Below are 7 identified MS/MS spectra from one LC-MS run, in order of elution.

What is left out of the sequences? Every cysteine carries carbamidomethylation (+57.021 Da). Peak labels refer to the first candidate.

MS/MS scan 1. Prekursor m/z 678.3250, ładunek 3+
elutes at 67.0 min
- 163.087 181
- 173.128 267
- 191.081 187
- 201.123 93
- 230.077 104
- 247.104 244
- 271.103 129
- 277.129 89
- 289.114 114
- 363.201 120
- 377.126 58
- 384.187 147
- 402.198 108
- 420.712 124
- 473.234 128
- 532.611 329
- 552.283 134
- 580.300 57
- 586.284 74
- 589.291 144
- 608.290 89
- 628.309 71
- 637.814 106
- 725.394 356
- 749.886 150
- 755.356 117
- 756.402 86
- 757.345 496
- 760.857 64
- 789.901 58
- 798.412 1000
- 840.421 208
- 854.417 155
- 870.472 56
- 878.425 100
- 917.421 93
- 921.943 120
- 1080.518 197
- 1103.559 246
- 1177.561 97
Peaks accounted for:
798.412	y15(2+)
532.611	y15(3+)
840.421	y8
191.081	b1
163.087	a1
749.886	y14(2+)
420.712	y8(2+)
921.943	y17(2+)
878.425	y16(2+)
628.309	y6-H2O
789.901	y15-NH3(2+)
Best hit: (+43.01)-FSCPPNFTAKPPASESPR, probability 0.90
Chemical formula: C89H133N25O28S
From protein: DNA-directed RNA polymerase I subunit RPA34 (POLR1G, O15446)
Residues: 12-29
Observed mass: 2031.953 Da

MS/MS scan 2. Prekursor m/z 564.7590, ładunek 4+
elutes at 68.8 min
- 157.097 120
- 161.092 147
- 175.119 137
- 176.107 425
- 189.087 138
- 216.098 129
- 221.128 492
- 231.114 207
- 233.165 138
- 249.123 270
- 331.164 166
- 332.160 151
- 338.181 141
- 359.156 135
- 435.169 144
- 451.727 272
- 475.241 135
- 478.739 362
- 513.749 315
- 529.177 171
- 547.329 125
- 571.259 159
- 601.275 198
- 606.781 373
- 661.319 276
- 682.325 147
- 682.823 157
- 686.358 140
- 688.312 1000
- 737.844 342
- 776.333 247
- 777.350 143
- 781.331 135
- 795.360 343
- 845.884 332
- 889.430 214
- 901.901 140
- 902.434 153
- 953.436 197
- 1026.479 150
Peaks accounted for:
688.312	y10(2+)
221.128	a2
606.781	y9(2+)
795.360	y12(2+)
737.844	y11(2+)
845.884	y13(2+)
513.749	y7(2+)
661.319	y4
249.123	b2
889.430	y6
231.114	b2-H2O
953.436	y15(2+)
331.164	y4(2+)
571.259	y8(2+)
332.160	b3-H2O
161.092	TS-CO internal
338.181	y2
189.087	TS internal
175.119	y1
781.331	b7
475.241	y3
216.098	SQ internal
Best hit: FTTSQTDVYADHLDWHYR with an M+1 precursor, probability 0.90
Chemical formula: C102H139N27O32
From protein: Pre-mRNA cleavage complex 2 protein Pcf11 (PCF11, O94913)
Residues: 1350-1367
Observed mass: 2255.007 Da (M+1 peak)

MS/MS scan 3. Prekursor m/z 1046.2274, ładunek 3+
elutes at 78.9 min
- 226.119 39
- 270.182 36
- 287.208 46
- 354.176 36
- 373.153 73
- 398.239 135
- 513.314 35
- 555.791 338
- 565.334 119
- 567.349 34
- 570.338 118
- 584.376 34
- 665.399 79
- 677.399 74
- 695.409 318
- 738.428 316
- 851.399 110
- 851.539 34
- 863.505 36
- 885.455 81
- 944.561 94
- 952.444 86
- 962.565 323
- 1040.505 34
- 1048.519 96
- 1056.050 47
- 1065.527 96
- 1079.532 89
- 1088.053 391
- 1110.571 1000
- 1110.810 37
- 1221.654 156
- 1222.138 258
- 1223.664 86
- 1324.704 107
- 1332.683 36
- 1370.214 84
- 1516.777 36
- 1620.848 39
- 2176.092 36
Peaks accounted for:
1110.571	y10
1088.053	y21(2+)
555.791	y10(2+)
962.565	b10
695.409	b7
738.428	y7
398.239	b4
565.334	PSLPAV internal
570.338	y5
1324.704	y12
944.561	b10-H2O
1079.532	y21-NH3(2+)
1223.664	y11
1370.214	y27(2+)
885.455	y8
677.399	b7-H2O
373.153	PQM(+15.99) internal
1056.050	y21-CH4SO(2+)
226.119	QP internal
1620.848	y15
863.505	b9
354.176	PQQ internal
270.182	b3
513.314	y4
Best hit: VVAQPSLPAVPQQSGGPAQTLPQM(+15.99)PAGPQIR, probability 0.90
Chemical formula: C137H226N40O42S
From protein: Nuclear factor related to kappa-B-binding protein (NFRKB, Q6P4R8)
Residues: 807-837
Observed mass: 3135.660 Da

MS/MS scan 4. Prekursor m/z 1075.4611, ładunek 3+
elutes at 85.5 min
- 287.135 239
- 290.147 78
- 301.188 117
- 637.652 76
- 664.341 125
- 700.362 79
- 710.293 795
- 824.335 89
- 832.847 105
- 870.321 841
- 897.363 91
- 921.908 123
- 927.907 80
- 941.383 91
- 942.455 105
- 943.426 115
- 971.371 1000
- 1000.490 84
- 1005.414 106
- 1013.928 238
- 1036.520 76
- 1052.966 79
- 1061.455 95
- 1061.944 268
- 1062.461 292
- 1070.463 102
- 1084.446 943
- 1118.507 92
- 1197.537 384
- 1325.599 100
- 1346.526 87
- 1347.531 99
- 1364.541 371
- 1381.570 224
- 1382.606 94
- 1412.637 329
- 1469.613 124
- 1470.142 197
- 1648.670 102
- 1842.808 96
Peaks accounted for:
971.371	y7
1084.446	y8
870.321	y6
710.293	y5
1197.537	y9
1364.541	b14-NH3
1412.637	y11
1061.944	b21-NH3(2+)
287.135	b3
1013.928	b20(2+)
1381.570	b14
921.908	y15(2+)
1005.414	b20-NH3(2+)
832.847	b17(2+)
1070.463	b21(2+)
1325.599	y10
1842.808	y15
1061.455	b21-H2O(2+)
1118.507	b22-NH3(2+)
941.383	b19-NH3(2+)
897.363	b18-H2O(2+)
824.335	b17-NH3(2+)
290.147	y2
Best hit: QGTPEASGHDENGTPDAFSQLLTCPYCDR with an M+1 precursor, probability 0.90
Chemical formula: C133H199N39O51S2
From protein: Zinc finger E-box-binding homeobox 1 (ZEB1, P37275)
Residues: 149-177
Observed mass: 3223.361 Da (M+1 peak)

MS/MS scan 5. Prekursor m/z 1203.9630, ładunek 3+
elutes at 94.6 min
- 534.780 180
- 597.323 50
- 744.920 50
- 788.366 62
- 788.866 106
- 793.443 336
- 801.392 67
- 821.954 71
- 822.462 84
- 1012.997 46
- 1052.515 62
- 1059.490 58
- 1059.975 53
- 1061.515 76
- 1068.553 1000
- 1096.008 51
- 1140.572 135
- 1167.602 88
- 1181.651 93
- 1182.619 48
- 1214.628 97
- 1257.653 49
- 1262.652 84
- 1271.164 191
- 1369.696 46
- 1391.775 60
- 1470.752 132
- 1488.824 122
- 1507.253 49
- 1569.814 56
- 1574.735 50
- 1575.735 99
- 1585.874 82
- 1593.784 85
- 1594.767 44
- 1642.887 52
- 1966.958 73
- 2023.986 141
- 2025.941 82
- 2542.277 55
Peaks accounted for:
1068.553	y11
793.443	y16(2+)
1271.164	b25(2+)
534.780	y11(2+)
2023.986	b20
1488.824	y15
1214.628	b24(2+)
1181.651	y12
1593.784	b15
822.462	y17(2+) iso1
1262.652	b25-NH3(2+)
1585.874	y16
1966.958	b19
821.954	y17(2+)
801.392	y8
1052.515	b21-NH3(2+)
1391.775	y14
1642.887	y17
744.920	y15(2+)
597.323	b6
Best hit: TPLLGDGPRAPFNQEGQSTGPPPLIPGLGQQGAQGR with an M+1 precursor, probability 0.90
Chemical formula: C157H250N48O50
From protein: pre-mRNA 3' end processing protein WDR33 (WDR33, Q9C0J8)
Residues: 907-942
Observed mass: 3608.867 Da (M+1 peak)
Likely also present: LIIQSNGLVTTTPTSSQFLYPK, charge 2, m/z 1204.66; its peaks: y10 1167.602, y12 1369.696, y13 1470.752, y14 1569.814

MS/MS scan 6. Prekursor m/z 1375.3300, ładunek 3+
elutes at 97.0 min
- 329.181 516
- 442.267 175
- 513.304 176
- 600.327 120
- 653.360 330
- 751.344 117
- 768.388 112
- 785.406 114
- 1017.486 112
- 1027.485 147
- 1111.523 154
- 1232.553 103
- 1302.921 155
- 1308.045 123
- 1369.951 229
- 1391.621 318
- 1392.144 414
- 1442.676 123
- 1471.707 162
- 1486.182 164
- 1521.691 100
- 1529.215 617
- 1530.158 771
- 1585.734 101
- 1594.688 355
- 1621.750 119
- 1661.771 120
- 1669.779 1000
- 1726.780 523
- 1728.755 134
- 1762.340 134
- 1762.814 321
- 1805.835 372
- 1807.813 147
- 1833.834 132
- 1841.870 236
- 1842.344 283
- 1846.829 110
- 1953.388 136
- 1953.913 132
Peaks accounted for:
1669.779	y29(2+)
1529.215	y26(2+)
1726.780	y30(2+)
329.181	b3
1805.835	y32(2+)
653.360	b7-H2O
1391.621	y23(2+)
513.304	b5
442.267	b4
1953.388	y35-NH3(2+)
1762.340	y31(2+)
600.327	b6
785.406	b8
768.388	b8-NH3
1017.486	y17(2+)
1585.734	y27(2+)
Best hit: SLQLASANPAISSTPYQCTVCQSEYNNLHGLLTHYGK with an M+1 precursor, probability 0.90
Chemical formula: C178H276N50O59S2
From protein: Zinc finger protein 462 (ZNF462, Q96JM2)
Residues: 1455-1491
Observed mass: 4122.968 Da (M+1 peak)

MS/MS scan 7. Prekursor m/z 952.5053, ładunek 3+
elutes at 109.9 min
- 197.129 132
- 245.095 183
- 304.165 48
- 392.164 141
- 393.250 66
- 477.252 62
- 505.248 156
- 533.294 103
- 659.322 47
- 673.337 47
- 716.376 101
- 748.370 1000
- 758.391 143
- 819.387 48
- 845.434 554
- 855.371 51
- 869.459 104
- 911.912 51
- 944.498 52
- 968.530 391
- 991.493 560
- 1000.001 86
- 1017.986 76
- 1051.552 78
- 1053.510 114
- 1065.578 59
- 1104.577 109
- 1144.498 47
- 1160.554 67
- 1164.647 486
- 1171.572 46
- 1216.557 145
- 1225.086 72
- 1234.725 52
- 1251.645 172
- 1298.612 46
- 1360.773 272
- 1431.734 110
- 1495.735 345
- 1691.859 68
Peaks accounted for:
748.370	y13(2+)
991.493	y9
1164.647	b11
968.530	b9
1495.735	y13
1360.773	b13
245.095	PM(+15.99) internal
1251.645	y11
505.248	PM(+15.99)FL internal
758.391	b7
392.164	PM(+15.99)F internal
197.129	b2
1431.734	y13-CH4SO
1104.577	y10
716.376	y13-CH4SO(2+)
1691.859	y15
393.250	b4
1065.578	b10
944.498	y17(2+)
659.322	PVPFSM internal
673.337	PFSMPI internal
Best hit: VPVPFSMPIPVPVPM(+15.99)FLPTTLESTDK, probability 0.90
Chemical formula: C134H211N27O37S2
From protein: Zinc finger MYM-type protein 3 (ZMYM3, Q14202)
Residues: 886-911
Observed mass: 2854.494 Da

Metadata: Derived from Homo sapiens. The sample: strain: U2OS; treatment: hydroxyurea; time: 2 h; extract: His10-SUMO-2 conjugate purification (denaturing). Digestion: trypsin. Fragmentation by HCD.